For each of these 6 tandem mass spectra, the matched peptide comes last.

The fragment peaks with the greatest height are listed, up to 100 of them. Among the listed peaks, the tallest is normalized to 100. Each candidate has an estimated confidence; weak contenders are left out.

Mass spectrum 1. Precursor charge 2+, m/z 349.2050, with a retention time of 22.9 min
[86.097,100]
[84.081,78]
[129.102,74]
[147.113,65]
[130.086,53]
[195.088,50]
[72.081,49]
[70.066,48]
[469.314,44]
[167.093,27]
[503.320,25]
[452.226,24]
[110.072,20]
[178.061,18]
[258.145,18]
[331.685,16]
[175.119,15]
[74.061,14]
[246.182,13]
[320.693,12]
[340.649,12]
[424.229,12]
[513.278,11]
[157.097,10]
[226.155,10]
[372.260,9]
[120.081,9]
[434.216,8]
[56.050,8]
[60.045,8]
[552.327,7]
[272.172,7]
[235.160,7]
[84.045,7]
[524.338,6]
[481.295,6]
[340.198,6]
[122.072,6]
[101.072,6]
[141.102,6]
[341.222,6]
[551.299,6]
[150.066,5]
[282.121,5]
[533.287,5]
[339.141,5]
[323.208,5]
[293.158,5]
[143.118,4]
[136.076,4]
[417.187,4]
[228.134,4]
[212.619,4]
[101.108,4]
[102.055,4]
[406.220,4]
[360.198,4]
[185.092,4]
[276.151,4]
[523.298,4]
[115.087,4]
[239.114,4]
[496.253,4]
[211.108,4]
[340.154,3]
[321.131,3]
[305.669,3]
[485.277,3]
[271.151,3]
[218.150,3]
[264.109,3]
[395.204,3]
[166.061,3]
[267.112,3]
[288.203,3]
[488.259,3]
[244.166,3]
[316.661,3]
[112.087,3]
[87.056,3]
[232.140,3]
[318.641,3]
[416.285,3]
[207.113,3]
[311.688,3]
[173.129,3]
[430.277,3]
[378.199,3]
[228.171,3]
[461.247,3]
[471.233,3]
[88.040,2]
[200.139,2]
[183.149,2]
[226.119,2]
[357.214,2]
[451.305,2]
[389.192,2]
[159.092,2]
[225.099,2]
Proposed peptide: GHSGLVK
Match confidence: almost certain, 99%
Other candidates: nothing close
Modified residues: none
Residues the ladder does not order: none
Marked peaks: 60.045 is immonium S, 72.081 is immonium V, 84.081 is immonium K-17, 86.097 is immonium L/I, 101.108 is immonium K, 110.072 is immonium H, 129.102 is y1-18, 130.086 is y1-17, 147.113 is y1, 167.093 is a2, 195.088 is b2, 225.099 is int. HS, 228.171 is y2-18, 246.182 is y2, 258.145 is int. SGL, 264.109 is b3-18, 276.151 is b6^2+, 282.121 is b3, 311.688 is y6-18^2+, 320.693 is y6^2+, 321.131 is b4-18, 339.141 is b4, 340.198 is p-18^2+, 357.214 is int. SGLV, 395.204 is int. HSGL, 416.285 is y4, 424.229 is a5, 434.216 is b5-18, 452.226 is b5, 503.320 is y5, 523.298 is a6, 533.287 is b6-18, 551.299 is b6

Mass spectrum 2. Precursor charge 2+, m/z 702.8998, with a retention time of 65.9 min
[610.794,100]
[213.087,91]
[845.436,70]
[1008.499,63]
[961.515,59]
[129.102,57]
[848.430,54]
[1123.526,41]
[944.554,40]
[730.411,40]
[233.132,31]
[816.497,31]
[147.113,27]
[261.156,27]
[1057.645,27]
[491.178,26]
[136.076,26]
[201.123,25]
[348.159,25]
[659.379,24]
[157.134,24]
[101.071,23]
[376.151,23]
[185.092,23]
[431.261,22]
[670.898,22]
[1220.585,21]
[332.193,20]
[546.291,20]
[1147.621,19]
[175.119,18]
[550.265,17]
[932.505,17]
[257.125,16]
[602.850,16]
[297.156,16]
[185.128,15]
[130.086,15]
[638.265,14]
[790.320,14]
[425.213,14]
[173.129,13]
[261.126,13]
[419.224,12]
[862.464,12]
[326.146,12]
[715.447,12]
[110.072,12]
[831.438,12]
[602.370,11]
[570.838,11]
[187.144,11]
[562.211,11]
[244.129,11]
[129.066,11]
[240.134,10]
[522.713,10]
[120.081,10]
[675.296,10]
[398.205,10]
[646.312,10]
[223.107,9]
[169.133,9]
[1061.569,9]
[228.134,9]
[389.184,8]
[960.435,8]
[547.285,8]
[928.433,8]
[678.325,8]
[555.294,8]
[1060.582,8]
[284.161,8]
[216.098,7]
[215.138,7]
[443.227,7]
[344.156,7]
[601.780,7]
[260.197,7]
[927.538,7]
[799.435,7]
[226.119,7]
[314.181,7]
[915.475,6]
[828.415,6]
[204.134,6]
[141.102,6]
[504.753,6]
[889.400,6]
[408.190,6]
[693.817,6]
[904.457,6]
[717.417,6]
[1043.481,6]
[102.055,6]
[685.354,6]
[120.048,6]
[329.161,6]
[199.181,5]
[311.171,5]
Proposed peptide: SLM[Oxidation]IQTLEAVKR
Match confidence: highly likely, 90%
Other candidates: nothing close
Modified residues: oxidation on M3
Residues the ladder does not order: E8-K11
Marked peaks: 101.071 is immonium Q, 102.055 is immonium E, 173.129 is a2, 175.119 is y1, 201.123 is b2, 284.161 is b3-64, 348.159 is b3, 443.227 is b4-18, 602.370 is y5, 659.379 is y11^2+, 670.898 is p-64^2+, 715.447 is y6, 816.497 is y7, 927.538 is y8-17, 944.554 is y8, 1057.645 is y9

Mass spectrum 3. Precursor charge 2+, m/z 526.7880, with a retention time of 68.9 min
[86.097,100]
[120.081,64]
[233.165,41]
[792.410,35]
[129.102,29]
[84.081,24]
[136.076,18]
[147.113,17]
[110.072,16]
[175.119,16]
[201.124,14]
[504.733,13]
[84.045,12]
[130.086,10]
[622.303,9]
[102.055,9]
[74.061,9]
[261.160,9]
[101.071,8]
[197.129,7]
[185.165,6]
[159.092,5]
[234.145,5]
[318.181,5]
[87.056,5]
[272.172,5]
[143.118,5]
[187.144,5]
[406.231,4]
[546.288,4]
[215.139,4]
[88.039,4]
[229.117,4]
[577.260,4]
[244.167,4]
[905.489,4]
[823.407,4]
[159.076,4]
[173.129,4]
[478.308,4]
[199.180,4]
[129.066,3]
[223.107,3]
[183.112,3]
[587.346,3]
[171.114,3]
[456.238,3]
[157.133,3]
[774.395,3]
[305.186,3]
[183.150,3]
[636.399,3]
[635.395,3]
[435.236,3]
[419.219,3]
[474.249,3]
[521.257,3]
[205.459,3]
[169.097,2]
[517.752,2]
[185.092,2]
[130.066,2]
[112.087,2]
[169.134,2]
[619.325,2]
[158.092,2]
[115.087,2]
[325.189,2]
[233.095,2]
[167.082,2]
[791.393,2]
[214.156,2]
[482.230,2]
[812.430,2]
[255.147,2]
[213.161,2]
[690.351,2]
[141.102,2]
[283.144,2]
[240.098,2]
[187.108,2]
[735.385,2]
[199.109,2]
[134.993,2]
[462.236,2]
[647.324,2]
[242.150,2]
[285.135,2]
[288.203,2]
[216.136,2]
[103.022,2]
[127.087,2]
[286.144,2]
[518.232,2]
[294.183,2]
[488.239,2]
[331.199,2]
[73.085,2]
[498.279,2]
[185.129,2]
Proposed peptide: FLGLTDTASK
Match confidence: almost certain, 99%
Other candidates: nothing close
Modified residues: none
Residues the ladder does not order: none
Marked peaks: 74.061 is immonium T, 84.081 is immonium K-17, 86.097 is immonium L/I, 88.039 is immonium D, 120.081 is immonium F, 129.102 is y1-18, 130.086 is y1-17, 143.118 is int. LG-28, 147.113 is y1, 159.076 is int. AS, 171.114 is int. LG, 187.144 is int. LT-28, 197.129 is int. LT-18, 215.139 is int. LT, 216.136 is y2-18, 233.165 is a2, 234.145 is y2, 261.160 is b2, 305.186 is y3, 318.181 is b3, 406.231 is y4, 521.257 is y5, 622.303 is y6, 735.385 is y7, 774.395 is y8-18, 792.410 is y8, 905.489 is y9

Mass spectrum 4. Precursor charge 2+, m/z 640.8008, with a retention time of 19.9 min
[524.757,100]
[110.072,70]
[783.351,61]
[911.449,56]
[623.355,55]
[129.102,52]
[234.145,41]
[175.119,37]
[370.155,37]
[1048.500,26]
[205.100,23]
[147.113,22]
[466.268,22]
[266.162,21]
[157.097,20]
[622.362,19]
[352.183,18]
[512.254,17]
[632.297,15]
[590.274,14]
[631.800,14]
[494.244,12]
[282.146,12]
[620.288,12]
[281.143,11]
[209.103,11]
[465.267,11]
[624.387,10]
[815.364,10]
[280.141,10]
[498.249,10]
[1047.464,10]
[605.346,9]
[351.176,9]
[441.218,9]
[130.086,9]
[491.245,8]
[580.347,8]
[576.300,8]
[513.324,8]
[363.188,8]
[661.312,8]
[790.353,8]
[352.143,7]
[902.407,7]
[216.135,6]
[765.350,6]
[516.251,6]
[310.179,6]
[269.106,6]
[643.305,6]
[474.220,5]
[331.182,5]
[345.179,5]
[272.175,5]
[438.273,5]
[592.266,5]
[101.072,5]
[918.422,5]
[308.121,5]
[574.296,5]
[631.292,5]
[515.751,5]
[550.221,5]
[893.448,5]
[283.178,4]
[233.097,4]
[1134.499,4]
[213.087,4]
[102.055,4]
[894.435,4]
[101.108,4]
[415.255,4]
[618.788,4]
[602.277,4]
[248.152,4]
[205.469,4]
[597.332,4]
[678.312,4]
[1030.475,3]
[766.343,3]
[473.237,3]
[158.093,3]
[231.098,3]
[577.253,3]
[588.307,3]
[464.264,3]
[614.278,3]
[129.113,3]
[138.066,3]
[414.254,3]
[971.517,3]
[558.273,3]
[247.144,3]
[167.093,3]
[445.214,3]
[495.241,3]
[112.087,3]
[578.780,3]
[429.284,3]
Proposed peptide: TMHKYEQESK
Match confidence: almost certain, 99%
Other candidates: nothing close
Modified residues: none
Residues the ladder does not order: none
Marked peaks: 101.072 is immonium Q, 101.108 is immonium K, 102.055 is immonium E, 110.072 is immonium H, 129.102 is y1-18, 130.086 is y1-17, 147.113 is y1, 205.100 is a2, 216.135 is y2-18, 233.097 is b2, 234.145 is y2, 266.162 is int. HK, 269.106 is int. MH, 345.179 is y3-18, 352.143 is b3-18, 363.188 is y3, 370.155 is b3, 473.237 is y4-18, 474.220 is y4-17, 491.245 is y4, 498.249 is b4, 515.751 is y8-18^2+, 516.251 is y8-18^2+ isotope, 524.757 is y8^2+, 590.274 is y9^2+, 602.277 is y5-18, 620.288 is y5, 631.800 is p-18^2+, 632.297 is p-18^2+ isotope, 643.305 is b5-18, 661.312 is b5, 783.351 is y6, 790.353 is b6, 911.449 is y7, 918.422 is b7, 1047.464 is b8, 1048.500 is y8, 1134.499 is b9

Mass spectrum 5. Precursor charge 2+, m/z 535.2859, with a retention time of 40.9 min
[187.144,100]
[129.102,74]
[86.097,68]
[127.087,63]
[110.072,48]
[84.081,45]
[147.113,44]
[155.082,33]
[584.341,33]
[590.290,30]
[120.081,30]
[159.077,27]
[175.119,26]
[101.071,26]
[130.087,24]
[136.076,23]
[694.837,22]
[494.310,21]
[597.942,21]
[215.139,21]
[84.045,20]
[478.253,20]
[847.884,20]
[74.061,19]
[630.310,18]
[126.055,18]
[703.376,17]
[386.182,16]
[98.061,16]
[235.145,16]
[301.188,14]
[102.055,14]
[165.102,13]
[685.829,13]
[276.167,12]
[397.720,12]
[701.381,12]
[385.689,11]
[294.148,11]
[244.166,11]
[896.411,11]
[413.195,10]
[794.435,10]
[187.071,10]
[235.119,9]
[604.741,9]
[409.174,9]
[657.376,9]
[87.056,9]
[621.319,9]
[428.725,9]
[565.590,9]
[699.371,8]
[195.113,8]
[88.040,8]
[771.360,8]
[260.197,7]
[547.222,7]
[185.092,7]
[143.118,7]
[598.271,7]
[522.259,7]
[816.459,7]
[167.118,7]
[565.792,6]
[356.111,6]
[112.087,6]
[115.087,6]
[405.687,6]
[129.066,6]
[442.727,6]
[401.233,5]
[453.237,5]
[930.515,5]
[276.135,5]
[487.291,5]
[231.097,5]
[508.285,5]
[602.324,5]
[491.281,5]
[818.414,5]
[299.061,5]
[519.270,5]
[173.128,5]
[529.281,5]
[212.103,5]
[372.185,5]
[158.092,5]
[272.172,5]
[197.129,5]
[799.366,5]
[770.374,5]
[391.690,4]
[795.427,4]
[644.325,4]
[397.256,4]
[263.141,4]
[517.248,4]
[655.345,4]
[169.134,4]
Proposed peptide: FQHYPHIK
Match confidence: almost certain, 99%
Other candidates: nothing close
Modified residues: none
Residues the ladder does not order: F1-Q2
Marked peaks: 84.045 is immonium Q-17, 84.081 is immonium K-17, 86.097 is immonium L/I, 101.071 is immonium Q, 110.072 is immonium H, 120.081 is immonium F, 129.102 is y1-18, 130.087 is y1-17, 136.076 is immonium Y, 147.113 is y1, 260.197 is y2, 276.135 is b2, 397.256 is y3, 397.720 is y6^2+, 405.687 is b6^2+, 413.195 is b3, 453.237 is y7-17^2+, 494.310 is y4, 657.376 is y5, 794.435 is y6

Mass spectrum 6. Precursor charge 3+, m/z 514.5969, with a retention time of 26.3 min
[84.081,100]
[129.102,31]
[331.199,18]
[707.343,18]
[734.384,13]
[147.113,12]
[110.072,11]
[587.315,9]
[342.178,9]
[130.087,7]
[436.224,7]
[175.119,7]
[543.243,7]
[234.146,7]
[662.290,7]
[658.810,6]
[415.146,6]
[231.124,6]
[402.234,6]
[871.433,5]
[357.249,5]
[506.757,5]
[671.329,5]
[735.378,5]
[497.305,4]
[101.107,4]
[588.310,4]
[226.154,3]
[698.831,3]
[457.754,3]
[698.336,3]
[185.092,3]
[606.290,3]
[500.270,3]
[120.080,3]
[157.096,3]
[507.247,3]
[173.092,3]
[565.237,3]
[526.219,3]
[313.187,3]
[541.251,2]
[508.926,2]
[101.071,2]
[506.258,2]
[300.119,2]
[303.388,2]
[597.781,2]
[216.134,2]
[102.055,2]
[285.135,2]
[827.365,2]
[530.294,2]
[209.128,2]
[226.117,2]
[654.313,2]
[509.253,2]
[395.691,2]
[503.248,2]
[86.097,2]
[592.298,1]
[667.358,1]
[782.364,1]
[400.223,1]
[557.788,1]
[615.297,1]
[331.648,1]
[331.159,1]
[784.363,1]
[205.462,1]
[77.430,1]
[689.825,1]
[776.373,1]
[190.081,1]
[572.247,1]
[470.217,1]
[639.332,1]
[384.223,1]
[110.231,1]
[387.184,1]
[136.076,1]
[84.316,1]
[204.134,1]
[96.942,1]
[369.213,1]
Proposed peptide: KPSDDKHFGQAPSK
Match confidence: almost certain, 99%
Other candidates: nothing close
Modified residues: none
Residues the ladder does not order: none
Marked peaks: 84.081 is immonium K-17, 101.071 is immonium Q, 101.107 is a1, 110.072 is immonium H, 120.080 is immonium F, 129.102 is y1-18, 130.087 is y1-17, 147.113 is y1, 157.096 is b3^2+, 185.092 is int. PS, 209.128 is b2-17, 216.134 is y2-18, 226.154 is b2, 234.146 is y2, 285.135 is int. HF, 300.119 is int. PSD, 313.187 is b3, 331.199 is y3, 384.223 is y4-18, 395.691 is b7-18^2+, 402.234 is y4, 415.146 is int. PSDD, 436.224 is y8^2+, 470.217 is int. HFGQ, 500.270 is y9^2+, 508.926 is p-17^3+, 526.219 is b5-17, 530.294 is y5, 543.243 is b5, 557.788 is y10^2+, 587.315 is y6, 597.781 is b11-17^2+, 606.290 is b11^2+, 615.297 is y11^2+, 654.313 is b6-17, 658.810 is y12^2+, 671.329 is b6, 689.825 is b13-17^2+, 698.336 is b13^2+, 698.831 is y13-17^2+, 707.343 is y13^2+, 734.384 is y7, 871.433 is y8

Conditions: Sample origin: Homo sapiens. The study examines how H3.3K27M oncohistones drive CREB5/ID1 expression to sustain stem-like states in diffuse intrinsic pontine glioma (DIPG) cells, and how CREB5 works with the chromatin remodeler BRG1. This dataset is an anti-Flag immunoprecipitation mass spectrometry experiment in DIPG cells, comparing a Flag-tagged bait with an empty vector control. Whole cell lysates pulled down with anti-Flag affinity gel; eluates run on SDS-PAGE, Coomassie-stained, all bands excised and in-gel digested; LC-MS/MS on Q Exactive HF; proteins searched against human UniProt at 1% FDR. Enzyme used for proteolysis: trypsin. Note that the data were acquired on Q Exactive HF with HCD fragmentation.